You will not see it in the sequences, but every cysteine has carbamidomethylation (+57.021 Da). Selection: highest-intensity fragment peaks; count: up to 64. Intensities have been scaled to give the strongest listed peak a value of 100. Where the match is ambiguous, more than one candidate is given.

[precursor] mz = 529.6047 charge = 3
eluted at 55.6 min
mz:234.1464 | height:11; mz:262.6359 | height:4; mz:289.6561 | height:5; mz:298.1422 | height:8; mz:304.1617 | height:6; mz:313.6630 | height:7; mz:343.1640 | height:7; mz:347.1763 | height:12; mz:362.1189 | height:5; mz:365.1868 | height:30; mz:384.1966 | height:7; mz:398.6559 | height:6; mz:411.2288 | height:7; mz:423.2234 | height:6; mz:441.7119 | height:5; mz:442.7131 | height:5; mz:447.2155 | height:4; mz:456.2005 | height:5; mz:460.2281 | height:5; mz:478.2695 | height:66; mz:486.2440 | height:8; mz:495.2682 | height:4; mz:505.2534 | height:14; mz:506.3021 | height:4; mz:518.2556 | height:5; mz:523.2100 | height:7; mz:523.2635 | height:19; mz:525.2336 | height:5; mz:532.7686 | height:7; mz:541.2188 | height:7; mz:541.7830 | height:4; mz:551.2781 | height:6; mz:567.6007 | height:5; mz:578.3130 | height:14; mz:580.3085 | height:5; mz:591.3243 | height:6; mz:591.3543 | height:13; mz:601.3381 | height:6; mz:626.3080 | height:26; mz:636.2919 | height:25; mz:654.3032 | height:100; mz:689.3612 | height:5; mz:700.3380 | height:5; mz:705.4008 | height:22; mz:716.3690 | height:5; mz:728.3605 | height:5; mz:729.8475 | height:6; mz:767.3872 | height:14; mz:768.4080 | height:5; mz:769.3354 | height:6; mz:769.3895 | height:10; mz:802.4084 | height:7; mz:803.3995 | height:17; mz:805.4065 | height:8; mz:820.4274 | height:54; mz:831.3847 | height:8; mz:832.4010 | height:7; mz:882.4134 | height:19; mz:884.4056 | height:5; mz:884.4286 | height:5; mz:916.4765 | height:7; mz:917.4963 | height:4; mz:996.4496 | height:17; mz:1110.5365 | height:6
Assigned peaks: 234.1464 -> y2+ | 343.1640 -> LDN internal | 347.1763 -> y3-H2O+ | 365.1868 -> y3+ | 384.1966 -> b8++ | 441.7119 -> b9++ | 478.2695 -> y4+ | 495.2682 -> a6+ | 505.2534 -> b6-H2O+ | 523.2635 -> b6+ | 591.3543 -> y5+ | 626.3080 -> a7+ | 636.2919 -> b7-H2O+ | 654.3032 -> b7+ | 700.3380 -> y13-NH3++ | 705.4008 -> y6+ | 728.3605 -> y14-H2O++ | 767.3872 -> b8+ | 802.4084 -> y7-H2O+ | 803.3995 -> y7-NH3+ | 820.4274 -> y7+ | 882.4134 -> b9+ | 916.4765 -> y8-NH3+ | 996.4496 -> b10+
Leading candidate: IGHTGGMLDNILMSK
P(correct): 99%
Modifications: none; Explained intensity: 68%; Measured neutral mass: 1585.792 Da; Stretches of unproven order: I1-G6, S14-K15

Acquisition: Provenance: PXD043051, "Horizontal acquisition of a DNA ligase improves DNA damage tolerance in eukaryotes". The sample was prepared from Adineta vaga. Peptides were generated by digestion with trypsin. Acquisition instrument: timsTOF Pro.